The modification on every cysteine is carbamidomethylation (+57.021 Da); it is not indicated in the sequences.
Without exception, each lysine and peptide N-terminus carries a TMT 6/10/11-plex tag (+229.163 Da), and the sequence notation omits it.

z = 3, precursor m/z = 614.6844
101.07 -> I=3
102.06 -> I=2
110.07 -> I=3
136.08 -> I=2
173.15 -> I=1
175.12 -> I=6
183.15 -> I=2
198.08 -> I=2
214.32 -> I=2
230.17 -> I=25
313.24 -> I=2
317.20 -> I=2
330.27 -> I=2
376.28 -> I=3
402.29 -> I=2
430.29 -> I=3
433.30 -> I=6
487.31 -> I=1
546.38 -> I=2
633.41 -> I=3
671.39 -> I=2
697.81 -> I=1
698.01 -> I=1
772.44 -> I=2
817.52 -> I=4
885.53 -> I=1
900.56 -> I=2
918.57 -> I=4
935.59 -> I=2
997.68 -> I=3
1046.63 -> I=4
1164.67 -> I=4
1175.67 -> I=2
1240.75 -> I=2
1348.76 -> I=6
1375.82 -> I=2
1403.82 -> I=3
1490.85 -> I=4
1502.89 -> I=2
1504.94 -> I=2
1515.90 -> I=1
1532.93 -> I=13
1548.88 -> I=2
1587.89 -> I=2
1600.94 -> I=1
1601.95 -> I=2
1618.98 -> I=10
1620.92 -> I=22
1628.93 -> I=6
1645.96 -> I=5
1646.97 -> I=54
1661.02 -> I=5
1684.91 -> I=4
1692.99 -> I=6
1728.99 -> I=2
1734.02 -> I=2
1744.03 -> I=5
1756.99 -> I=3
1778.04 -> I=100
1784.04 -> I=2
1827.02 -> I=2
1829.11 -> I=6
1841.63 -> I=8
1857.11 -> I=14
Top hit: SIPLKM[Oxidation]CYVTR
ID confidence: 0.90
Elemental formula: C76[13C]8H142N18[15N]2O21S2
Monoisotopic mass: 1841.0309 Da
Precursor mass error: +0.3 ppm
Intensity explained: 14%
Source protein: Beta-1-syntrophin (SNTB1, Q13884)
Location: 243-253
Protein's organism: Homo sapiens
Peak annotations: 136.08 imm. Y | 175.12 y1 | 230.17 tag ion | 317.20 b1 | 402.29 a2 | 430.29 b2 | 997.68 b5 | 1240.75 b7-CH4SO | 1348.76 y9-CH4SO | 1403.82 b8-CH4SO | 1502.89 b9-CH4SO | 1548.88 b9-H2O

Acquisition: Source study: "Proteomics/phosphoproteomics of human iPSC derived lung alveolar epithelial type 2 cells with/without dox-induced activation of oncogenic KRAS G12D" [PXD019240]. Source species: Homo sapiens. Sample conditions: strain: iPSC line with NKX2-1 GFP and SFTPC tdTomato reporters; material: iPSC-derived alveolar epithelial type 2 cells; genotype: doxycycline-inducible KRAS G12D in AAVS1; extract: whole proteome; tmt mix: doxycycline vs vehicle. Protein digestion was performed with trypsin. Which instrument? Q Exactive HF-X. The peak lists were processed by MaxQuant, which moves fragments of known charge to their 1+ m/z.